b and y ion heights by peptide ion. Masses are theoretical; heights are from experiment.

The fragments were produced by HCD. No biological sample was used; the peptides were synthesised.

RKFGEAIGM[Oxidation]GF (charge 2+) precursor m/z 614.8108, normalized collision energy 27
```
- 166.086/102 "y(1)"
- 223.108/251 "y(2)"
- 285.203/69 "b(2)"
- 370.143/188 "y(3)"
- 401.732/48 "b(7) 2+"
- 427.165/274 "y(4)"
- 430.243/81 "b(8) 2+"
- 432.272/70 "b(3)"
- 489.293/29 "b(4)"
- 503.761/349 "b(9) 2+"
- 532.271/281 "b(10) 2+"
- 540.249/129 "y(5)"
- 611.286/64 "y(6)"
- 618.336/220 "b(5)"
- 689.373/326 "b(6)"
- 797.350/13 "y(8)"
- 802.457/1000 "b(7)"
- 859.478/368 "b(8)"
- 944.418/31 "y(9)"
- 1006.514/166 "b(9)"
- 1063.535/59 "b(10)"
- 1072.513/16 "y(10)"
```

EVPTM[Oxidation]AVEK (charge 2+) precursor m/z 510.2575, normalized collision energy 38
```
- 147.113/434 "y(1)"
- 229.118/245 "b(2)"
- 276.155/329 "y(2)"
- 347.676/36 "y(6) 2+"
- 375.224/258 "y(3)"
- 396.202/1000 "y(7) 2+"
- 446.261/392 "y(4)"
- 593.296/370 "y(5)"
- 645.291/131 "b(6)"
- 694.344/820 "y(6)"
- 791.397/515 "y(7)"
```

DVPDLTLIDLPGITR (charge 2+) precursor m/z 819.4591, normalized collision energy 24
```
- 175.119/26 "y(1)"
- 215.103/47 "b(2)"
- 276.167/45 "y(2)"
- 427.182/28 "b(4)"
- 540.266/61 "b(5)"
- 543.325/320 "y(5)"
- 641.314/63 "b(6)"
- 656.409/168 "y(6)"
- 712.411/1000 "y(13) 2+"
- 754.398/70 "b(7)"
- 771.436/391 "y(7)"
- 867.482/69 "b(8)"
- 884.520/373 "y(8)"
- 982.509/24 "b(9)"
- 997.604/220 "y(9)"
- 1095.593/47 "b(10)"
- 1098.652/241 "y(10)"
- 1211.736/25 "y(11)"
- 1326.763/32 "y(12)"
- 1423.816/66 "y(13)"
```

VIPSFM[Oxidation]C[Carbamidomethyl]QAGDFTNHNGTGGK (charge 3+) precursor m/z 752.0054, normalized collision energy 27
```
- 147.113/21 "y(1)"
- 213.160/150 "b(2)"
- 261.156/19 "y(3)"
- 335.667/18 "y(7) 2+"
- 392.688/29 "y(8) 2+"
- 419.225/39 "y(5)"
- 443.212/29 "y(9) 2+"
- 516.747/95 "y(10) 2+"
- 533.268/47 "y(6)"
- 602.771/57 "y(12) 2+"
- 638.289/53 "y(13) 2+"
- 670.327/49 "y(7)"
- 782.334/85 "y(15) 2+"
- 784.370/52 "y(8)"
- 855.852/100 "y(16) 2+"
- 885.417/43 "y(9)"
- 929.386/122 "y(17) 2+"
- 972.902/119 "y(18) 2+"
- 1021.428/1000 "y(19) 2+"
- 1032.486/36 "y(10)"
- 1204.534/46 "y(12)"
- 1275.571/47 "y(13)"
```

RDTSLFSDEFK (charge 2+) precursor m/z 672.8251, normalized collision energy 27
```
- 147.113/355 "y(1)"
- 272.135/87 "b(2)"
- 294.181/770 "y(2)"
- 360.687/40 "b(6) 2+"
- 373.183/32 "b(3)"
- 423.224/251 "y(3)"
- 460.215/31 "b(4)"
- 461.717/17 "b(8) 2+"
- 526.238/34 "b(9) 2+"
- 538.251/62 "y(4)"
- 573.299/190 "b(5)"
- 625.283/116 "y(5)"
- 720.367/228 "b(6)"
- 772.351/69 "y(6)"
- 807.400/108 "b(7)"
- 885.435/12 "y(7)"
- 922.427/629 "b(8)"
- 972.467/13 "y(8)"
- 1051.469/1000 "b(9)"
- 1073.515/70 "y(9)"
- 1188.542/33 "y(10)"
- 1198.537/371 "b(10)"
```

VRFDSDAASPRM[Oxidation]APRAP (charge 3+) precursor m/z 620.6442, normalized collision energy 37
```
- 116.071/349 "y(1)"
- 187.108/159 "y(2)"
- 256.177/135 "b(2)"
- 343.209/49 "y(3)"
- 360.669/72 "b(6) 2+"
- 396.188/52 "b(7) 2+"
- 440.262/154 "y(4)"
- 511.299/192 "y(5)"
- 518.272/345 "b(4)"
- 570.801/270 "y(11) 2+"
- 601.799/163 "b(11) 2+"
- 671.830/85 "y(13) 2+"
- 710.836/83 "b(13) 2+"
- 720.331/1000 "b(6)"
- 729.344/89 "y(14) 2+"
- 791.368/314 "b(7)"
- 802.878/151 "y(15) 2+"
- 862.405/283 "b(8)"
- 949.437/150 "b(9)"
```

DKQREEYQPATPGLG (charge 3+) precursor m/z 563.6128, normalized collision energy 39
```
- 189.123/374 "y(2)"
- 244.129/62 "b(2)"
- 246.145/47 "y(3)"
- 343.198/521 "y(4)"
- 393.691/45 "b(6) 2+"
- 475.222/141 "b(7) 2+"
- 539.252/572 "b(8) 2+"
- 587.778/274 "b(9) 2+"
- 623.297/292 "b(10) 2+"
- 657.331/53 "b(5)"
- 673.820/165 "b(11) 2+"
- 723.355/36 "y(13) 2+"
- 786.374/214 "b(6)"
- 949.437/227 "b(7)"
- 1032.500/47 "y(10)"
- 1077.496/1000 "b(8)"
- 1174.549/33 "b(9)"
- 1245.586/139 "b(10)"
- 1346.634/46 "b(11)"
```

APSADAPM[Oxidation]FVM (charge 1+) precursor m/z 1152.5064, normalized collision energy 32
```
- 169.097/45 "b(2)"
- 256.129/82 "b(3)"
- 327.166/52 "b(4)"
- 396.195/66 "y(3)"
- 442.193/328 "b(5)"
- 513.230/341 "b(6)"
- 610.283/57 "b(7)"
- 640.283/1000 "y(5)"
- 711.320/55 "y(6)"
- 757.319/62 "b(8)"
- 904.387/112 "b(9)"
- 1003.455/111 "b(10)"
- 1081.469/59 "y(10)"
```

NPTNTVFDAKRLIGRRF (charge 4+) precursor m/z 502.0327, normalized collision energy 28
```
- 166.086/815 "y(1)"
- 212.103/197 "b(2)"
- 313.151/24 "b(3)"
- 322.187/15 "y(2)"
- 372.909/366 "y(9) 3+"
- 411.251/103 "y(10) 3+"
- 427.194/20 "b(4)"
- 453.246/25 "b(12) 3+"
- 460.274/916 "y(11) 3+"
- 493.297/799 "y(12) 3+"
- 526.979/657 "y(13) 3+"
- 558.859/38 "y(9) 2+"
- 564.993/866 "y(14) 3+"
- 598.676/1000 "y(15) 3+"
- 614.015/33 "b(16) 3+"
- 616.373/36 "y(10) 2+"
- 631.027/385 "y(16) 3+"
- 689.907/58 "y(11) 2+"
- 739.441/56 "y(12) 2+"
```

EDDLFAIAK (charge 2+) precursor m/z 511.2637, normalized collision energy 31
```
- 147.113/281 "y(1)"
- 218.150/648 "y(2)"
- 245.077/84 "b(2)"
- 331.234/265 "y(3)"
- 360.104/283 "b(3)"
- 402.271/537 "y(4)"
- 549.340/1000 "y(5)"
- 662.424/413 "y(6)"
- 777.451/700 "y(7)"
- 892.477/67 "y(8)"
```

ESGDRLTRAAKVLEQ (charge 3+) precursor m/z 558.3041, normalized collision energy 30
```
- 147.076/751 "y(1)"
- 217.082/6 "b(2)"
- 276.119/69 "y(2)"
- 389.130/9 "b(4)"
- 389.203/23 "y(3)"
- 457.775/5 "y(8) 2+"
- 458.236/47 "b(8) 2+"
- 488.271/15 "y(4)"
- 493.754/9 "b(9) 2+"
- 508.298/11 "y(9) 2+"
- 529.273/47 "b(10) 2+"
- 545.231/14 "b(5)"
- 564.840/17 "y(10) 2+"
- 593.320/198 "b(11) 2+"
- 616.366/6 "y(5)"
- 642.855/293 "b(12) 2+"
- 687.404/5 "y(6)"
- 699.397/508 "b(13) 2+"
- 700.404/73 "y(12) 2+"
- 728.915/10 "y(13) 2+"
- 763.918/1000 "b(14) 2+"
- 772.431/21 "y(14) 2+"
- 1057.538/6 "b(10)"
```

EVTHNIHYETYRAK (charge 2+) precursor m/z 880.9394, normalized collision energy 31
```
- 147.113/12 "y(1)"
- 229.118/56 "b(2)"
- 374.251/62 "y(3)"
- 467.225/197 "b(4)"
- 534.267/27 "y(8) 2+"
- 537.314/74 "y(4)"
- 581.268/456 "b(5)"
- 638.362/241 "y(5)"
- 647.831/109 "y(10) 2+"
- 694.352/358 "b(6)"
- 716.360/632 "y(11) 2+"
- 766.884/627 "y(12) 2+"
- 767.405/588 "y(6)"
- 772.368/179 "b(12) 2+"
- 807.887/287 "b(13) 2+"
- 816.418/113 "y(13) 2+"
- 831.411/178 "b(7)"
- 930.468/584 "y(7)"
- 994.474/75 "b(8)"
- 1067.527/1000 "y(8)"
- 1123.517/90 "b(9)"
- 1180.611/424 "y(9)"
- 1294.654/554 "y(10)"
- 1431.713/94 "y(11)"
- 1532.760/55 "y(12)"
```

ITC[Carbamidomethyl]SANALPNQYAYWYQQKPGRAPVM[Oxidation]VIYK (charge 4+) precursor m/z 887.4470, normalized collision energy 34
```
- 147.113/398 "y(1)"
- 215.139/734 "b(2)"
- 310.176/1000 "y(2)"
- 375.170/112 "b(3)"
- 423.260/300 "y(3)"
- 462.202/92 "b(4)"
- 522.329/117 "y(4)"
- 533.239/66 "b(5)"
- 623.852/238 "y(11) 2+"
- 647.282/153 "b(6)"
- 669.364/91 "y(5)"
- 687.900/98 "y(12) 2+"
- 718.319/713 "b(7)"
- 751.929/83 "y(13) 2+"
- 815.958/179 "y(14) 2+"
- 831.403/369 "b(8)"
- 865.485/358 "y(7)"
- 897.490/500 "y(15) 2+"
- 936.522/78 "y(8)"
- 990.530/383 "y(16) 2+"
- 1072.062/428 "y(17) 2+"
- 1107.580/583 "y(18) 2+"
- 1170.557/71 "b(11)"
- 1189.112/309 "y(19) 2+"
- 1246.698/641 "y(11)"
- 1253.141/123 "y(20) 2+"
- 1358.689/599 "y(22) 2+"
- 1374.793/126 "y(12)"
- 1502.851/92 "y(13)"
```

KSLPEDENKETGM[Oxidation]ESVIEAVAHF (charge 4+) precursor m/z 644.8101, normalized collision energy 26
```
- 166.086/890 "y(1)"
- 237.129/129 "y(4) 2+"
- 303.145/420 "y(2)"
- 329.218/259 "b(3)"
- 337.169/43 "y(6) 2+"
- 374.182/262 "y(3)"
- 393.711/318 "y(7) 2+"
- 400.195/55 "b(7) 2+"
- 473.251/276 "y(4)"
- 492.561/105 "b(13) 3+"
- 535.575/101 "b(14) 3+"
- 544.288/799 "y(5)"
- 564.586/251 "b(15) 3+"
- 585.786/89 "b(10) 2+"
- 664.820/196 "b(12) 2+"
- 670.341/128 "b(6)"
- 673.330/976 "y(6)"
- 738.338/169 "b(13) 2+"
- 786.414/1000 "y(7)"
- 802.859/377 "b(14) 2+"
- 846.375/438 "b(15) 2+"
- 885.483/211 "y(8)"
- 895.909/898 "b(16) 2+"
- 952.451/169 "b(17) 2+"
```